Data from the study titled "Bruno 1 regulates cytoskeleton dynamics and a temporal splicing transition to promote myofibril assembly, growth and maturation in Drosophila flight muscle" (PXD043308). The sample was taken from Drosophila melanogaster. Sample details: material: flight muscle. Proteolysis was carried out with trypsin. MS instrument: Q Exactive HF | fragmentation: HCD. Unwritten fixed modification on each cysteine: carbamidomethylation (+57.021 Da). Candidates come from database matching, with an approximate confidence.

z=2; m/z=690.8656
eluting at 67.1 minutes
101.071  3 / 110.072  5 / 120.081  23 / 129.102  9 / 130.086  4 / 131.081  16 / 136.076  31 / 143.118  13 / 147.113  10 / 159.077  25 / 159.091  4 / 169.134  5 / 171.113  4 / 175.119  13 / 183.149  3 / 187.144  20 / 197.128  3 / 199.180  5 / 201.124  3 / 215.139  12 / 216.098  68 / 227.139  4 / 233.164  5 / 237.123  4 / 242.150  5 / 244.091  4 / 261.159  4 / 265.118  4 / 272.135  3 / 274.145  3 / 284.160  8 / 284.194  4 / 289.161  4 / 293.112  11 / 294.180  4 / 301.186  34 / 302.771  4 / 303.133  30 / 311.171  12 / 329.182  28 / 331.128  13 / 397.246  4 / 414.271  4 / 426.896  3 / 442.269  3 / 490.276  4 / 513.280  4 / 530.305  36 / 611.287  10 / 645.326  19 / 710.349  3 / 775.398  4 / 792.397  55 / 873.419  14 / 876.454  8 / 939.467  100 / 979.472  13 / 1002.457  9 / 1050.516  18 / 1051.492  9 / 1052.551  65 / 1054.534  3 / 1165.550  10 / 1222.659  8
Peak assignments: 175.12 = y1, 289.16 = y2, 530.31 = y4, 645.33 = y5, 792.40 = y6, 939.47 = y7, 1052.55 = y8, 1222.66 = y10, 159.08 = b2, 216.10 = b3, 329.18 = b4, 442.27 = b5, 272.14 = y2-NH3, 513.28 = y4-NH3, 311.17 = b4-H2O, 131.08 = a2, 301.19 = a4, 414.27 = a5, 143.12 = internal-GL-CO, 171.11 = internal-GL, 233.16 = internal-LF-CO, 242.15 = internal-QI, 244.09 = internal-DQ, 261.16 = internal-LF, 284.19 = internal-GLL, 101.07 = Imm-Q, 120.08 = Imm-F
Putative IDs:
#1 SAGLLFFDQINR: secure, 99%
Mass error: -2.2 ppm
Share of listed intensity explained: 64%
Bond coverage: 9 of 11
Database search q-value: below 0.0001
Protein: Endonuclease (EndoG, Q7JXB9)
Precursor neutral mass: 1379.717 Da